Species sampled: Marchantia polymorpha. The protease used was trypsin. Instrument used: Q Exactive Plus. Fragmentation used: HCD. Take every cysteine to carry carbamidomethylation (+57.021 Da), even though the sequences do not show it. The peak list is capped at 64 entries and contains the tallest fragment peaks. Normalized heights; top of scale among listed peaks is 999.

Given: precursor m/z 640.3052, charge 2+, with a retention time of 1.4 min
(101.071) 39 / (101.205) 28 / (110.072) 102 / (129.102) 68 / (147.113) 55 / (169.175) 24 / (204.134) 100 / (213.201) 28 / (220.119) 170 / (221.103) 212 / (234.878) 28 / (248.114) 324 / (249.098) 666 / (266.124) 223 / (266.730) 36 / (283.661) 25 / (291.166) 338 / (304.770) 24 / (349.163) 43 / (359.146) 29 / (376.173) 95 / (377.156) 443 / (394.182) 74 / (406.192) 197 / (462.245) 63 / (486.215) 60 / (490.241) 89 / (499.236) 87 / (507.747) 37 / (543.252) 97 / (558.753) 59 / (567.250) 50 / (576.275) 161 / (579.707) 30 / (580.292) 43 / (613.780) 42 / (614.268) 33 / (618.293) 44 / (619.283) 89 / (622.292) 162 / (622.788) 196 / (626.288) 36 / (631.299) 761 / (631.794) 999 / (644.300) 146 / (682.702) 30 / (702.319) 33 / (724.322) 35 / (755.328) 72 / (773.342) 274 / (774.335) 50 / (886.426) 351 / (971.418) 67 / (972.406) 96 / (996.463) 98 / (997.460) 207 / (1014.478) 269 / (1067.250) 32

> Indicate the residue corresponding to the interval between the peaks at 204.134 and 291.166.
Measured gap 87.032 versus residue mass 87.032: a match to serine (S).

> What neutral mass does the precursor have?
From (m/z − 1.00728) × 2 we get 1278.596 Da.

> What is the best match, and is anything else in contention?
QHQIETHDSGK (very strong, 99%)

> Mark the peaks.
* 147.113 = y1
* 204.134 = y2
* 291.166 = y3
* 406.192 = y4
* 543.252 = y5
* 644.300 = y6
* 773.342 = y7
* 886.426 = y8
* 1014.478 = y9
* 507.747 = y9++
* 576.275 = y10++
* 266.124 = b2
* 394.182 = b3
* 567.250 = b10++
* 129.102 = y1-H2O
* 626.288 = y6-H2O
* 755.328 = y7-H2O
* 997.460 = y9-NH3
* 499.236 = y9-NH3++
* 248.114 = b2-H2O
* 249.098 = b2-NH3
* 376.173 = b3-H2O
* 377.156 = b3-NH3
* 490.241 = b4-NH3
* 618.293 = b5-H2O
* 619.283 = b5-NH3
* 486.215 = b8-H2O++
* 101.071 = a1
* 631.299 = p-H2O++
* 631.794 = p-NH3++
* 110.072 = immonium H

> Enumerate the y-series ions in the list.
y1, y2, y3, y4, y5, y6, y7, y8, y9 and y10.